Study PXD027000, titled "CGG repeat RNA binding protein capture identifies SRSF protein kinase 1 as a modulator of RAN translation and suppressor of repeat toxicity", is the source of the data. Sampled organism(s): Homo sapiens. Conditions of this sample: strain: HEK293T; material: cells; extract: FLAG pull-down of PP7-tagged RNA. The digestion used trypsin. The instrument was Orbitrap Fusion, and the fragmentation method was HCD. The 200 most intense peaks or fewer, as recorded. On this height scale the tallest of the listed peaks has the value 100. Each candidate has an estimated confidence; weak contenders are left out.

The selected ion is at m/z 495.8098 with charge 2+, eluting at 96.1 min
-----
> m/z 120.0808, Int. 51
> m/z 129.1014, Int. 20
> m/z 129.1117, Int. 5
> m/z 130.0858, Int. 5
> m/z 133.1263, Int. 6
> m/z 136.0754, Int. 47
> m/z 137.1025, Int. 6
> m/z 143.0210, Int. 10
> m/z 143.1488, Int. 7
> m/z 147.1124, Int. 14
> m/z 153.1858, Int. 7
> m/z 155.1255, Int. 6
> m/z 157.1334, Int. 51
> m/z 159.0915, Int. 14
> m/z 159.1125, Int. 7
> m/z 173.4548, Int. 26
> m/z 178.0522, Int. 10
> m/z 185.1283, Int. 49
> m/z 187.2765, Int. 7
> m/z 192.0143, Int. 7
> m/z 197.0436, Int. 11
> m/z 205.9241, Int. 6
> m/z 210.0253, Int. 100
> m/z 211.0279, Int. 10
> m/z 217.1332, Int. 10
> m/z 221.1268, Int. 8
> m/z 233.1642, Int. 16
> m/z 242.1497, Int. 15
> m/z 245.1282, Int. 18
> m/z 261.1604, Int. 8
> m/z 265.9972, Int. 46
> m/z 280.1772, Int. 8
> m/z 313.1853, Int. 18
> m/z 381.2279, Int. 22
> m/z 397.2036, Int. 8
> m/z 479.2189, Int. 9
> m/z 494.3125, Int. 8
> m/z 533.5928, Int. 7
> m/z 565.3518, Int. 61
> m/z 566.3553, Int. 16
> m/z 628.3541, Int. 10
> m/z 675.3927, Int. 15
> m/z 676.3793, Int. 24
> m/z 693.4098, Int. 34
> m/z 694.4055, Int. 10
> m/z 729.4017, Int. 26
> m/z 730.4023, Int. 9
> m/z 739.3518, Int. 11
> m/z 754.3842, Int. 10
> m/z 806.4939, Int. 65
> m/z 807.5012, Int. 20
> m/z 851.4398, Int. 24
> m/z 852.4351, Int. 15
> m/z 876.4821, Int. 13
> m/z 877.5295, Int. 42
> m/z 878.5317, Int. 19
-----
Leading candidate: LALQALTEK(+4.03) - confident
Mods: a SILAC label on K9 | Monoisotopic mass: 989.6059 Da | Precursor mass error: -0.9 ppm | Share of listed intensity explained: 41% | Cleavages seen: 6 of 8 | Order not shown by the fragments: A5-L6, E8-K9
Peak labels: 133.1263 [y1-H2O], 157.1334 [a2], 185.1283 [b2], 280.1772 [y2], 313.1853 [int. ALQ], 381.2279 [y3], 565.3518 [y5], 566.3553 [y5 iso1], 675.3927 [y6-H2O], 676.3793 [y6-NH3], 693.4098 [y6], 806.4939 [y7], 807.5012 [y7 iso1], 877.5295 [y8], 878.5317 [y8 iso1]